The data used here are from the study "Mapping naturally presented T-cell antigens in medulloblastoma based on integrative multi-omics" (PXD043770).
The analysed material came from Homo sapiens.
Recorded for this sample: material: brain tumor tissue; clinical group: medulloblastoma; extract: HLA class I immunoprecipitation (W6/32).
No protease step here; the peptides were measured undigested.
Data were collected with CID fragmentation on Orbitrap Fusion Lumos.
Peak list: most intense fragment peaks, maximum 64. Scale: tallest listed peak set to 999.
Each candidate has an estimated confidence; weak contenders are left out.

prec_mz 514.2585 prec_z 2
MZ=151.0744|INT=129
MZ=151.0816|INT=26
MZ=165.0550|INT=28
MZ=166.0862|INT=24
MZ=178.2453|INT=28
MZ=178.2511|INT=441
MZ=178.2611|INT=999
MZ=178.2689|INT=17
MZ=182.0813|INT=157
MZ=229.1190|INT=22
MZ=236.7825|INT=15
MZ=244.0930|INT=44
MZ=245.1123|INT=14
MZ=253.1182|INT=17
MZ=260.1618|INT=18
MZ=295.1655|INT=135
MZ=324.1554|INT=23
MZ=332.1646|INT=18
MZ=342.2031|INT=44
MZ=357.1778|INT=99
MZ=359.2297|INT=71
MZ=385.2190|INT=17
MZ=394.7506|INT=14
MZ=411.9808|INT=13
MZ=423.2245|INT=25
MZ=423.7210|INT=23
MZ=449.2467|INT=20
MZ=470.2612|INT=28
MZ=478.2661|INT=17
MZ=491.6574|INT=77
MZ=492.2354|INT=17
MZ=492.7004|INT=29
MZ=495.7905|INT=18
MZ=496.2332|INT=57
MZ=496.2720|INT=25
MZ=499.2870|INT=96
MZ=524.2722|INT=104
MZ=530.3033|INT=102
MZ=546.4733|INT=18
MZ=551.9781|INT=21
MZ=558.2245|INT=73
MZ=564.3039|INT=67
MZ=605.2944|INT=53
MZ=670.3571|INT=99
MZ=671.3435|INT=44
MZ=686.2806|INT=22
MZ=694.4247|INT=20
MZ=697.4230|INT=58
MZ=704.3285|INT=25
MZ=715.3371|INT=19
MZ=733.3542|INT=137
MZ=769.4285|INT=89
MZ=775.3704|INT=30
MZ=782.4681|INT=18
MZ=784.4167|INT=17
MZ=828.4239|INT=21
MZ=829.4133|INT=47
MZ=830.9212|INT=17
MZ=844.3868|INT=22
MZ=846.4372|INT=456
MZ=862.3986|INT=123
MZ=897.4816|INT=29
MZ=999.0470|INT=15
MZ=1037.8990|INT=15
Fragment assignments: 182.08 = y1 | 295.17 = y2 | 423.22 = y3 | 524.27 = y4 | 671.34 = y5 | 244.09 = b2 | 357.18 = b3 | 605.29 = b5 | 733.35 = b6 | 846.44 = b7 | 715.34 = b6-H2O | 828.42 = b7-H2O | 829.41 = b7-NH3
Sequence: NEIFTQLY, probability 99%
Modifications: none | Elemental formula: C48H70N10O15 | Theoretical neutral mass: 1026.5022 Da | Intensity explained: 29% | Bonds covered: 6 of 7 | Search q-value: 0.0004 | Protein's organism: Homo sapiens
Looks chimeric with: DIIQSM[Oxidation]ASF, 2+, precursor 514.24. Ions: 166.09 = y1 | 229.12 = b2 | 253.12 = y2 | 324.16 = y3 | 342.20 = b3 | 470.26 = b4 | 558.22 = y5 | 686.28 = y6 | 704.33 = b6 | 775.37 = b7 | 862.40 = b8